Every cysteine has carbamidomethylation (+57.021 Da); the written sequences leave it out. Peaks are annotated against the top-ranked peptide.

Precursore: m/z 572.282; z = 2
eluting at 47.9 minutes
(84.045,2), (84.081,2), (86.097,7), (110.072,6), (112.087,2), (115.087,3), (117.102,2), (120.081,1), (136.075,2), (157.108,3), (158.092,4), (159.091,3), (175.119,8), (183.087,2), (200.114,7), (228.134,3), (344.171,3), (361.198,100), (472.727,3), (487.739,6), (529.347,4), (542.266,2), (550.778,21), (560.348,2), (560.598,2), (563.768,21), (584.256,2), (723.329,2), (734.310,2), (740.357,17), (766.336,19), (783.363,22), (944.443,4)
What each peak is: 175.119 [y1], 361.198 [y2], 734.310 [y5], 944.443 [y7], 472.727 [y7^2], 200.114 [b1], 783.363 [b6], 157.108 [y1-H2O], 158.092 [y1-NH3], 344.171 [y2-NH3], 766.336 [b6-NH3], 563.768 [precursor-NH3^2], 584.256 [internal PLEED], 84.045 [imm E-H2O], 86.097 [imm L/I], 112.087 [imm R-NH3], 159.091 [imm W]
Sequences that fit:
#1 [Carbamyl]-RPLEEDWR, probability 98%
PTMs: carbamylation on the N-terminus; Calculated monoisotopic mass: 1142.5469 Da; Backbone bonds with an ion: 4 of 7; Species: Homo sapiens; Order not fixed by the main ion series: P2-L3, E4-D6

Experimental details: This one is from Homo sapiens. Protease for the digest: trypsin. Precursor fragmentation: HCD.